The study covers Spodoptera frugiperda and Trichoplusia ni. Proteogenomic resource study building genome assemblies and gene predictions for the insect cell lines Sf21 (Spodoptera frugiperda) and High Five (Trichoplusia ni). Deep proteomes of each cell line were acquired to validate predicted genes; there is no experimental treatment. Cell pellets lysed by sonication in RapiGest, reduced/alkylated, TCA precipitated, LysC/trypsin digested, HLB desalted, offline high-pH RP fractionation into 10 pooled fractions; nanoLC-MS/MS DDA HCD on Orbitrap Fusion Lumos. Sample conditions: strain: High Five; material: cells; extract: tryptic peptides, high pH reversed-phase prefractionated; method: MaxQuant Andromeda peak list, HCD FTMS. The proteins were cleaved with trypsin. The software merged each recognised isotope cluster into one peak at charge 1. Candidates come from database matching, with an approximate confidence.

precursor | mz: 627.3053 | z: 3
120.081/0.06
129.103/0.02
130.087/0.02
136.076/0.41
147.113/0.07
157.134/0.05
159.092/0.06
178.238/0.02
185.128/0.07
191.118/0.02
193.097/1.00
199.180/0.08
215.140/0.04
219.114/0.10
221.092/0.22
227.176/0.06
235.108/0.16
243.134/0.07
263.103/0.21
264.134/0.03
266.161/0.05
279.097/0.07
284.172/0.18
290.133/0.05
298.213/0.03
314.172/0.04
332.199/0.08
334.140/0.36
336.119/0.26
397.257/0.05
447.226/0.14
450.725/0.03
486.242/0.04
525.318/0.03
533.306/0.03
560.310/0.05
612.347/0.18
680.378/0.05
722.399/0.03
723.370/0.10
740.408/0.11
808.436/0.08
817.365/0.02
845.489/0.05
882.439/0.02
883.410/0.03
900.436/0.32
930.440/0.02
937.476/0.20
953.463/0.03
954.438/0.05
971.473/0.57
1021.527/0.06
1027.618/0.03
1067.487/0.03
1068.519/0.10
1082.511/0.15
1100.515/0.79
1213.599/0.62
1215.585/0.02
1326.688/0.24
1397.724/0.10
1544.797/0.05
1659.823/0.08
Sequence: GYDFALLEAC[Carbamidomethyl]QSQIHK, very strong
Mods: carbamidomethylation on C10
Calculated monoisotopic mass: 1878.8934 Da
Share of listed intensity explained: 89%
Protein match: 39S ribosomal protein L48, mitochondrial (LOC113497204, A0A7E5VWE3)
Species: Trichoplusia ni
Observed mass: 1878.894 Da
Order not shown by the fragments: G1-Y2
Marked peaks:
147.11,y(1)+
284.17,y(2)+
397.26,y(3)+
525.32,y(4)+
612.35,y(5)+
740.41,y(6)+
900.44,y(7)+
450.73,y(7)++
971.47,y(8)+
486.24,y(8)++
1100.52,y(9)+
1213.60,y(10)+
1326.69,y(11)+
1397.72,y(12)+
1544.80,y(13)+
1659.82,y(14)+
221.09,b(2)+
336.12,b(3)+
129.10,y(1)-H2O+
130.09,y(1)-NH3+
266.16,y(2)-H2O+
722.40,y(6)-H2O+
723.37,y(6)-NH3+
882.44,y(7)-H2O+
883.41,y(7)-NH3+
953.46,y(8)-H2O+
954.44,y(8)-NH3+
1082.51,y(9)-H2O+
193.10,a(2)+
157.13,AL-CO internal
185.13,AL internal
191.12,FA-CO internal
199.18,LL-CO internal
215.14,LE-CO internal
219.11,FA internal
227.18,LL internal
235.11,DF-CO internal
243.13,LE internal
263.10,DF internal
279.10,YD internal
298.21,ALL internal
314.17,LEA internal
332.20,FAL internal
334.14,DFA internal
447.23,DFAL internal
120.08,immonium F
136.08,immonium Y